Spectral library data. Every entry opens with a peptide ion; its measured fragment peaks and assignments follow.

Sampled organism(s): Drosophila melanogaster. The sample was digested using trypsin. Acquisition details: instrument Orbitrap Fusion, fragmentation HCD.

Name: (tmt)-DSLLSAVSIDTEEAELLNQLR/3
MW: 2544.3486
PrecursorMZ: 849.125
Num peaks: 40
120.081 45
144.102 16
173.128 16
175.119 33 y1
230.170 52 whole tag
248.181 35
276.134 16
288.203 14 y2
314.150 18
331.217 23
332.160 16
364.213 21
376.275 36
399.731 18
492.781 15
530.304 44 y4
545.313 43 b3
557.312 19
628.350 41
643.388 35 y5
658.397 49 b4
727.419 40 b5-H2O
741.434 100
745.429 60 b5
756.472 36 y6
798.456 26 b6-H2O
816.466 86 b6
885.515 31 y7
888.502 61
915.534 58 b7
956.552 35 y8
984.557 40 b8-H2O
988.565 16
1002.566 24 b8
1016.561 100
1085.594 27 y9
1214.636 14 y10
1315.687 14 y11
1430.709 14 y12
1431.713 19 y12 M+1
Confidence in the match: 0.99

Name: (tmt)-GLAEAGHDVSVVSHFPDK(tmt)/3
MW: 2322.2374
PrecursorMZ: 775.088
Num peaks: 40
175.119 6
225.098 9 internal SH
230.170 25 whole tag
253.093 5 internal HD
257.140 6 internal HF-CO
285.135 5 internal HF
324.167 4 internal VSH
372.167 5 internal SHF
376.276 46 y1
400.276 5 b2
402.246 5
419.243 8
433.240 14 b7 2+
454.761 7
471.313 6 b3
481.748 4 b8-H2O 2+
490.754 72 b8 2+
491.301 6 y2
526.291 7
540.288 22 b9 2+
574.799 43 b10-H2O 2+
583.804 22 b10 2+
588.356 100 y3
600.356 17 b4
624.333 15 b11-H2O 2+
633.339 4 b11 2+
633.840 5 b11 2+ M+1
671.393 11 b5
683.374 4
717.383 5 b13-H2O 2+
717.885 8 b13-H2O 2+ M+1
728.415 26 b6
735.425 33 y4
761.042 6
865.474 4 b7
872.484 8 y5
959.516 12 y6
980.501 13 b8
1058.585 5 y7
1079.570 4 b9
Confidence in the match: 0.99

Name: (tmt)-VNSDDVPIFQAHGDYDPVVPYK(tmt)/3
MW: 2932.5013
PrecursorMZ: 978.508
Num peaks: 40
120.081 8 imm(F)
169.134 4 internal VP-CO
175.119 9
183.149 6 internal PI-CO
195.087 4 internal HG
197.128 6 internal VP
209.103 4 internal AH
211.144 7 internal PI
230.170 51 whole tag
248.181 8
301.243 7 a1
310.114 6 internal HGD
329.238 8 b1
376.275 34 y1
443.281 6 b2
478.747 9
486.271 4 internal PIFQ
502.318 4 a3
530.313 6 b3
539.339 6 y2
548.324 6
588.204 14
636.391 100 y3
645.340 20 b4
659.242 4
735.460 15 y4
743.919 13
760.366 47 b5
859.435 41 b6
863.427 5
931.581 26 y6
934.370 4
956.490 4 b7
1001.966 4 b16 2+
1002.472 8 b16 2+ M+1
1041.576 6 a8
1069.572 17 b8
1216.640 8 b9
1344.699 6 b10
1415.734 7 b11
Confidence in the match: 0.99